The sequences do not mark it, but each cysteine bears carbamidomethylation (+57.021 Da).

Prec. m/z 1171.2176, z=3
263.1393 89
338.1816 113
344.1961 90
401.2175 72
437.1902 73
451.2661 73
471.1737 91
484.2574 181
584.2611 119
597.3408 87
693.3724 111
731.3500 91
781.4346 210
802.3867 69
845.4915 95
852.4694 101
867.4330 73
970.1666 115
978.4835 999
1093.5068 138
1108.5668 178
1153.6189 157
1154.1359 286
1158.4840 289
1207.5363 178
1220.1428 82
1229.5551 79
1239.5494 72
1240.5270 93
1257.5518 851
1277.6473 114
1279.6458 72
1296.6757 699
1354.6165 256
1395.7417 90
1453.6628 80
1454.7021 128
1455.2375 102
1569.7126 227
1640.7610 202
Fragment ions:
338.1816,y2+
451.2661,y3+
693.3724,y5+
978.4835,y8+
1093.5068,y9+
1207.5363,y10+
1569.7126,y13+
1640.7610,y14+
437.1902,b4+
584.2611,b5+
1158.4840,b11+
1257.5518,b12+
1354.6165,b13+
1453.6628,b14+
1239.5494,b12-H2O+
1240.5270,b12-NH3+
1229.5551,a12+
344.1961,int. PVF
401.2175,int. PVFG
Peptide candidates:
* NHNAFTTADDAVPVFGTIASQFNDPGMNQLYR (prob. 90%)
Molecular formula: C154H227N43O50S | Calculated monoisotopic mass: 3510.6263 Da | Precursor mass error: +1.3 ppm | Intensity explained: 57% | Bonds covered: 14 of 31 | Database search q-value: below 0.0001 | Order not shown by the fragments: N1-A4, T6-A11, F15-I18, S20-F22, P25-M27, N28-Q29, Y31-R32

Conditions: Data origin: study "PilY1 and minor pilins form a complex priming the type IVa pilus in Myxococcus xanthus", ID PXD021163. This one is from Myxococcus xanthus DK 1622. Sample conditions: strain: DK1622 derivative. Cleaved with trypsin. Data acquired on Q Exactive.